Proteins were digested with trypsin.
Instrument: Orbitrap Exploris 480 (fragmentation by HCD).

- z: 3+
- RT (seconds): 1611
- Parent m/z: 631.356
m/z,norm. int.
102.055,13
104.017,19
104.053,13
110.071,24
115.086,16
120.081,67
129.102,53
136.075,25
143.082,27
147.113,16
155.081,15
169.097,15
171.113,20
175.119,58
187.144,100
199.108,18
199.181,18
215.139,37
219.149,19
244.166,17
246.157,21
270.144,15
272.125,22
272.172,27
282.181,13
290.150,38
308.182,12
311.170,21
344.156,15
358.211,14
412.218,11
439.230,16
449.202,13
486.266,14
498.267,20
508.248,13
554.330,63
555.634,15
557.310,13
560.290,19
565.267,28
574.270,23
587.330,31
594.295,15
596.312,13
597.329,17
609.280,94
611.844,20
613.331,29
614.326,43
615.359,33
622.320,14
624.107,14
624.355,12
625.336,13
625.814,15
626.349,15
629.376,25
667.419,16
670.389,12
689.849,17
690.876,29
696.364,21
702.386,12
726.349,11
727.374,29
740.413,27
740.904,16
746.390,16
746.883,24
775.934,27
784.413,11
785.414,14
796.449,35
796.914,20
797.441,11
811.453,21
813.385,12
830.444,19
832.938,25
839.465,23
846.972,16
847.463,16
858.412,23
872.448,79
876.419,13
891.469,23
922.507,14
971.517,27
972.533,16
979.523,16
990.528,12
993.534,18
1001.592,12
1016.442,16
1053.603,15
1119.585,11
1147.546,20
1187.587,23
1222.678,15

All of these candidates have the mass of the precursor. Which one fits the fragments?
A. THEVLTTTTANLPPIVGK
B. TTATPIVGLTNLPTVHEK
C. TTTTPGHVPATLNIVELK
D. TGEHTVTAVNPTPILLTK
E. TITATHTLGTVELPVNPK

Answer: E

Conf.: 99%
Fragment ions: 187.144 is a2 | 554.330 is y5 | 129.102 is y1-H2O | 215.139 is b2 | 796.449 is y7 | 613.331 is b12^2+ | 110.071 is imm. H | 839.465 is b8 | 830.444 is y16-H2O^2+ | 244.166 is y2 | 979.523 is b10-H2O | 147.113 is y1 | 667.419 is y6 | 1053.603 is y10 | 358.211 is y3 | 625.336 is b6 | 102.055 is imm. E